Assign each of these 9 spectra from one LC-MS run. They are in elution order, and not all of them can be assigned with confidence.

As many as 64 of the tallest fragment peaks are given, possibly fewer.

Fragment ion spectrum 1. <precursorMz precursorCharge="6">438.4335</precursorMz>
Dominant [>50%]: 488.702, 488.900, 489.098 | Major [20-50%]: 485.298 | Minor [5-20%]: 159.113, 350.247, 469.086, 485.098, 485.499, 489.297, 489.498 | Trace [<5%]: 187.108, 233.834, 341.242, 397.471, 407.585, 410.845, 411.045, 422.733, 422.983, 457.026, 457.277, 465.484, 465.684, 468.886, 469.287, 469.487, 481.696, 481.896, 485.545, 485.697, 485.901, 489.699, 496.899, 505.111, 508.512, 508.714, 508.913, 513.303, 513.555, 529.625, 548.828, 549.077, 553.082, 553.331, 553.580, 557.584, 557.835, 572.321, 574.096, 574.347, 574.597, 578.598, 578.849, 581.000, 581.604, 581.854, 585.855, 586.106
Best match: SVVIQKEKNQIKVTTTEPKKAKK (0.40); alternatively something unlisted (0.60)
Fragment annotation:
m/z 159.113: a2
m/z 350.247: y6^2+
m/z 557.835: y10-NH3^2+
m/z 187.108: b2
m/z 233.834: y6^3+

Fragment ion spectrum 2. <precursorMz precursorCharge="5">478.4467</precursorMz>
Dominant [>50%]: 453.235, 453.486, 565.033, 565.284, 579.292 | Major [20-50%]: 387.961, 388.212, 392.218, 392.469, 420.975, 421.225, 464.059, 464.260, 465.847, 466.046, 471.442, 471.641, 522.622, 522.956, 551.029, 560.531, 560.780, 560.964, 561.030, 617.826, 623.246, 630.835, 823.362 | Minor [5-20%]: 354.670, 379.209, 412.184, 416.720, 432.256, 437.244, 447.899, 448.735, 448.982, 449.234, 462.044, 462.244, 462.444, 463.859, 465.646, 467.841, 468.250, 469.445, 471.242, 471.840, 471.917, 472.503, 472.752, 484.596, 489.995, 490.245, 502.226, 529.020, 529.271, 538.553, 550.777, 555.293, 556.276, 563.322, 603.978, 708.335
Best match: RTDEIRRSKPTPQDEM[Oxidation]RSGL (0.90)
Fragment annotation:
m/z 579.292: y5
m/z 560.964: b14^3+
m/z 465.847: precursor-CH4SO^5+ isotope
m/z 464.260: b7^2+
m/z 522.956: b13^3+ isotope
m/z 823.362: y7
m/z 522.622: b13^3+
m/z 466.046: precursor-CH4SO^5+ 2nd isotope
m/z 465.646: precursor-CH4SO^5+
m/z 432.256: y4
m/z 502.226: b4
m/z 708.335: y6
m/z 603.978: b15^3+
m/z 354.670: y6^2+
m/z 412.184: y7^2+

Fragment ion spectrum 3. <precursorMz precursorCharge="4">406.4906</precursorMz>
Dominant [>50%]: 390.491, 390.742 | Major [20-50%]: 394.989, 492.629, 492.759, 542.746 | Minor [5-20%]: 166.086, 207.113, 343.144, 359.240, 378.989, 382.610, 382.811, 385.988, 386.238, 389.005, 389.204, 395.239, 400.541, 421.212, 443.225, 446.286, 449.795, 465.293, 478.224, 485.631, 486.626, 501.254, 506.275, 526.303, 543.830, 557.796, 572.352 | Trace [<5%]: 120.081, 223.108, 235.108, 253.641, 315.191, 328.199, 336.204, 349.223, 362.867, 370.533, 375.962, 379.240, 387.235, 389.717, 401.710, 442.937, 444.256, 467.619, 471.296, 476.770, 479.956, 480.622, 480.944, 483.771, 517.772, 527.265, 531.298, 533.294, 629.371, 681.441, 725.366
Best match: SRVTKVVKGGKLM[Oxidation]GF (0.90)
Fragment annotation:
m/z 390.491: precursor-CH4SO^4+
m/z 390.742: precursor-CH4SO^4+ isotope
m/z 486.626: b14^3+
m/z 526.303: y10^2+
m/z 449.795: b8^2+
m/z 166.086: y1
m/z 572.352: b5
m/z 444.256: b4
m/z 120.081: imm F
m/z 223.108: y2
m/z 476.770: y9^2+
m/z 467.619: b13^3+
m/z 725.366: y7

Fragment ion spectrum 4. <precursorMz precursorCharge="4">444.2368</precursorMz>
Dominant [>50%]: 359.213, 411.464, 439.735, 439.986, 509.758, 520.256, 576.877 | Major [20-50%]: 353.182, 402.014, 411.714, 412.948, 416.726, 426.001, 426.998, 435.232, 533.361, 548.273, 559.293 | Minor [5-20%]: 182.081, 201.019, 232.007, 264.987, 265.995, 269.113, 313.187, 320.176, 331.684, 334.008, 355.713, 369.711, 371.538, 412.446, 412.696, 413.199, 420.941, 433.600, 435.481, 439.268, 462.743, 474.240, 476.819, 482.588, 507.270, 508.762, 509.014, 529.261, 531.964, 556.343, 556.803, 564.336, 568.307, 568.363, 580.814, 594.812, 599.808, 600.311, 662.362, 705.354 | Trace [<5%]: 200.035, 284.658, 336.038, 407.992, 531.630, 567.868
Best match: EAKKEAVADDIC[Carbamidomethyl]RRL (0.99)
Fragment annotation:
m/z 359.213: y5^2+
m/z 509.758: y8^2+
m/z 520.256: b10-H2O^2+
m/z 439.986: precursor-NH3^4+
m/z 439.735: precursor-H2O^4+
m/z 559.293: y9^2+
m/z 416.726: y6^2+
m/z 474.240: y7^2+
m/z 369.711: b7-H2O^2+
m/z 594.812: y10^2+
m/z 462.743: b9-H2O^2+
m/z 529.261: b10^2+
m/z 320.176: b6-H2O^2+
m/z 482.588: y12^3+
m/z 439.268: b4-H2O
m/z 568.307: b5-H2O
m/z 284.658: b5-H2O^2+

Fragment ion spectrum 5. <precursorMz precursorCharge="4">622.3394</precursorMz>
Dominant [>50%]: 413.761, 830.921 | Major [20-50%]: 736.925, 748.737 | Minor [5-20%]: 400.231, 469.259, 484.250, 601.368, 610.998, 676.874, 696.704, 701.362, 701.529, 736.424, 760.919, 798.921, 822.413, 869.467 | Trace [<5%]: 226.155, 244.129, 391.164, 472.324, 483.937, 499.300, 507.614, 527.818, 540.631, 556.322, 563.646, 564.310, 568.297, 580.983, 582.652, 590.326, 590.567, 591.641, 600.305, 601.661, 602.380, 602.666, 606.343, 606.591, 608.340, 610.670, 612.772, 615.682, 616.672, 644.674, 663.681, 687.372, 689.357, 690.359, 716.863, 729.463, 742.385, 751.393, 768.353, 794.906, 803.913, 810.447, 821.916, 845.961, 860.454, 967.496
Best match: KAM[Oxidation]QTKTPGRTSELDPKEAIRL (0.60); alternatively something unlisted (0.40)
Fragment annotation:
m/z 830.921: b15^2+
m/z 413.761: y7^2+
m/z 601.368: y5
m/z 822.413: b15-NH3^2+
m/z 606.591: precursor-CH4SO^4+ isotope
m/z 716.863: b13^2+
m/z 606.343: precursor-CH4SO^4+
m/z 527.818: y9^2+
m/z 472.324: y4
m/z 821.916: b15-H2O^2+
m/z 226.155: int(PK)
m/z 729.463: y6

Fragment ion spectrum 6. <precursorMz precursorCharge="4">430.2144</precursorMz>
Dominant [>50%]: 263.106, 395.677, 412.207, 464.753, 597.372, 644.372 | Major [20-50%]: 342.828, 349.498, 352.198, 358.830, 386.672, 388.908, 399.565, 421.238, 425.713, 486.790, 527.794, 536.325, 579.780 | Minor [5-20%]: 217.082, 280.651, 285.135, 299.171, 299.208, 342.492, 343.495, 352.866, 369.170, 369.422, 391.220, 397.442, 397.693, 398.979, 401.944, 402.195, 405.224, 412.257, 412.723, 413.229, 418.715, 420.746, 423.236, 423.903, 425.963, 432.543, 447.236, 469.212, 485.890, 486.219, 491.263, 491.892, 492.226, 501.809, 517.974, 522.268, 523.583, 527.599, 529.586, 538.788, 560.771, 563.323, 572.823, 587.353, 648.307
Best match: HTAIHDDFHGARDLL (0.99)
Fragment annotation:
m/z 464.753: y8^2+
m/z 395.677: b7^2+
m/z 644.372: y6
m/z 386.672: b7-H2O^2+
m/z 579.780: y10^2+
m/z 425.713: precursor-H2O^4+
m/z 358.830: b9^3+
m/z 425.963: precursor-NH3^4+
m/z 529.586: b14^3+
m/z 492.226: b13^3+ isotope
m/z 491.892: b13^3+
m/z 527.599: y14^3+
m/z 423.236: b4
m/z 280.651: b5^2+
m/z 469.212: b8^2+
m/z 405.224: b4-H2O
m/z 432.543: y11^3+
m/z 391.220: y7^2+
m/z 648.307: y11^2+
m/z 285.135: int(FH)
m/z 522.268: y9^2+
m/z 587.353: y5

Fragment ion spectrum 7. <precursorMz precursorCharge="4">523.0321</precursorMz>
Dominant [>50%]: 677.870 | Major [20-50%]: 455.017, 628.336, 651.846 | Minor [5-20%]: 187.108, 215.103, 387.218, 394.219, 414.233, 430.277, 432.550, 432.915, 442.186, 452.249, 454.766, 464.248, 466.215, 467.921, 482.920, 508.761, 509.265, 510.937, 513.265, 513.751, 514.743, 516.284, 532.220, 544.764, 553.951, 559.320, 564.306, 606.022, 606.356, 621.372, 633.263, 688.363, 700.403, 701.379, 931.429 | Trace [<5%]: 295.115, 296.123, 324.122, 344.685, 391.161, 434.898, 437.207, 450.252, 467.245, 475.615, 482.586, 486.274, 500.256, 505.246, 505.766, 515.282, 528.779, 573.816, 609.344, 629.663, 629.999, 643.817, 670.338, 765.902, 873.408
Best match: SLKVRDM[Oxidation]VTAGQVEEARAL (0.90)
Fragment annotation:
m/z 651.846: b12^2+
m/z 510.937: b14^3+
m/z 467.921: b13^3+
m/z 559.320: y5
m/z 701.379: b13^2+
m/z 553.951: b15^3+
m/z 688.363: y6
m/z 430.277: y4
m/z 394.219: y7^2+
m/z 434.898: b12^3+
m/z 629.999: b17^3+ isotope
m/z 765.902: b14^2+
m/z 344.685: y6^2+
m/z 629.663: b17^3+

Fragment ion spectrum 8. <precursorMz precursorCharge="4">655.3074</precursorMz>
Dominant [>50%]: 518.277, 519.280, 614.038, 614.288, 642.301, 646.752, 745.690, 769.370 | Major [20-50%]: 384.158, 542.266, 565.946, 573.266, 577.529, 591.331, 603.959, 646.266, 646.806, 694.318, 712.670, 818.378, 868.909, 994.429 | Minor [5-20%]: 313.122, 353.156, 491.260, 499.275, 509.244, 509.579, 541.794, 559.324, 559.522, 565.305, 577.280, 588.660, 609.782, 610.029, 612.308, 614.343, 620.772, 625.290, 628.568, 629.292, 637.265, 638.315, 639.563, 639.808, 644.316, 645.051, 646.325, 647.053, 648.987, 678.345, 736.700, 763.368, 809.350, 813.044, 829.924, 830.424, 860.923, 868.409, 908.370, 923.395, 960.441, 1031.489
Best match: RRTM[Oxidation]EDAHVAEVNVANDPNVAM[Oxidation]F (0.90)
Fragment annotation:
m/z 745.690: b20^3+
m/z 769.370: b21^3+
m/z 642.301: b17^3+
m/z 542.266: b14^3+
m/z 565.946: b15^3+
m/z 818.378: b22^3+
m/z 603.959: b16^3+
m/z 384.158: y3
m/z 712.670: b19^3+
m/z 994.429: y9
m/z 694.318: y6
m/z 313.122: y2
m/z 923.395: y8
m/z 509.579: b13^3+ isotope
m/z 509.244: b13^3+
m/z 809.350: y7
m/z 763.368: b13^2+

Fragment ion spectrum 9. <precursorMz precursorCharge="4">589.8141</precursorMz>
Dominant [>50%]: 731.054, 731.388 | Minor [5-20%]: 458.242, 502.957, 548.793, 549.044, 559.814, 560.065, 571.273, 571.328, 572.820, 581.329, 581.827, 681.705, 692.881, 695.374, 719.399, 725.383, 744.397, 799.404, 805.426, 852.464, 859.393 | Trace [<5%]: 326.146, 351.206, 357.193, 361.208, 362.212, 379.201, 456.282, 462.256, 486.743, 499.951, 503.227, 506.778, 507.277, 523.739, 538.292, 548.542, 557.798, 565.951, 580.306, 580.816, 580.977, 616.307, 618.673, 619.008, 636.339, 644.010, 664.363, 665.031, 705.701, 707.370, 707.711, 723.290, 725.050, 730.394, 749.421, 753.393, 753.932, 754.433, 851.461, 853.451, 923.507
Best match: QVKSQRSQTDLLIDQLHEAF (0.98)
Fragment annotation:
m/z 731.388: b19^3+ isotope
m/z 731.054: b19^3+
m/z 692.881: b12^2+
m/z 571.328: b5
m/z 859.393: y7
m/z 486.743: y8^2+
m/z 636.339: b11^2+
m/z 499.951: b13^3+
m/z 749.421: b13^2+
m/z 538.292: b14^3+
m/z 619.008: b16^3+ isotope
m/z 707.370: b18^3+
m/z 503.227: y4
m/z 462.256: b12^3+
m/z 616.307: y5
m/z 580.977: b15^3+
m/z 664.363: b17^3+
m/z 618.673: b16^3+
m/z 557.798: y19^4+

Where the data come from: Source species: Chlamydomonas reinhardtii. Conditions of this sample: run type: fraction series; strain: UTEX 90; material: whole-cell native extract; treatment: DSSO crosslinking (0.5 mM, 1 hour); extract: size exclusion chromatography fraction of native extract; fraction: SEC fraction 14. For digestion, chymotrypsin was used. The measurements used Orbitrap Fusion Lumos as the mass spectrometer and CID for fragmentation.